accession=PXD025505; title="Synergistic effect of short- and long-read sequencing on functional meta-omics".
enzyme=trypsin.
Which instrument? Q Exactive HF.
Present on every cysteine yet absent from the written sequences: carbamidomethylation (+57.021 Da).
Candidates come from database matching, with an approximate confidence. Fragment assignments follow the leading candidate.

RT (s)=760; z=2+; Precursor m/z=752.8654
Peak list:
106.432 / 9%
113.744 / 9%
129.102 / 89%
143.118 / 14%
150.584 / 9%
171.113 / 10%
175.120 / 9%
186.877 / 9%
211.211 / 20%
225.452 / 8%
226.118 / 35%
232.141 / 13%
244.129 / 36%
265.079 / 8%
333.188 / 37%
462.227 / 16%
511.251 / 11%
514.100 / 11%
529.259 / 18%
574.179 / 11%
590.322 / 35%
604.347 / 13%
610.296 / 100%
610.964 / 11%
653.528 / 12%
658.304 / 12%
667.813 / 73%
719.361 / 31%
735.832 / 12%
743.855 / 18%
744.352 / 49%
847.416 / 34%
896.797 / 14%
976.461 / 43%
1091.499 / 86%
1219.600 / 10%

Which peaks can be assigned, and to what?
175.120 = y1 +R, 232.141 = y2 +G, 333.188 = y3 +T, 462.227 = y4 +E, 590.322 = y5 +K, 719.361 = y6 +E, 847.416 = y7 +Q, 976.461 = y8 +E, 1091.499 = y9 +D, 1219.600 = y10 +K, 610.296 = y10(2+), 667.813 = y11(2+) +D, 171.113 = b2 +GL, 529.259 = b5 +DKD, 658.304 = b6 +E, 511.251 = b5-18, 143.118 = a2, 743.855 = precursor-18(2+), 744.352 = precursor-17(2+), 244.129 = int. DK

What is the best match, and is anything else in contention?
GLDKDEQEKETGR
Est. probability: 0.99

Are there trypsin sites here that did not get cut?
2 in total, after K4 and K9.

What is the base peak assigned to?
The peak at m/z 610.296 belongs to y10(2+), i.e. the last 10 residues (KDEQEKETGR), charge 2+.

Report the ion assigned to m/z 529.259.
What appears at m/z 529.259 is b5, namely the first 5 residues (GLDKD), charge 1+.

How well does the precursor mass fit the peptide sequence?
The calculated m/z equals 752.8655; accordingly, the error equals -0.2 ppm.